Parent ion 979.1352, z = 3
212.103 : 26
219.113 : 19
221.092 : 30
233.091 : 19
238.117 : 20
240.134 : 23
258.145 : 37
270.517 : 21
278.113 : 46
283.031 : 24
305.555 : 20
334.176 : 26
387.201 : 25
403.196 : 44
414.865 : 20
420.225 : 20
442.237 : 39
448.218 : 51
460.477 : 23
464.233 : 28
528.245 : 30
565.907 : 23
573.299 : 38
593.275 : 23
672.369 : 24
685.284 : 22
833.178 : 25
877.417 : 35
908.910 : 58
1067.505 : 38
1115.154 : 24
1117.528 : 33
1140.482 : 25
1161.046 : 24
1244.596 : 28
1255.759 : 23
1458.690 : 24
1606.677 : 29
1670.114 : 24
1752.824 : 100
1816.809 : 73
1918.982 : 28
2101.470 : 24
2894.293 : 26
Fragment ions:
* 258.145 = y2-H2O
* 334.176 = b3
* 420.225 = a4
* 448.218 = b4
* 464.233 = y4
* 528.245 = b5-NH3
* 573.299 = PASVAF internal
* 593.275 = y5
* 908.910 = y16++
* 1067.505 = y19++
* 1244.596 = y23++
* 1606.677 = y14
* 1752.824 = y16-CH4SO
* 1816.809 = y16
Call: IGYNPASVAFVPISGWHGDNM[Oxidation]LETSEK
Reliability: 90%
Elemental formula: C131H195N33O42S
Calculated mass: 2934.3858 Da
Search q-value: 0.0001
Stretches of unproven order: I1-Y3, P5-V8, A9-V11, P12-I13, S14-L22, T24-K27

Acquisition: In terms of species, the sample is from Sparus aurata. The sample: material: liver; trial: net handling; time: 45 days. Peptides were generated by digestion with trypsin. MS instrument: Q Exactive.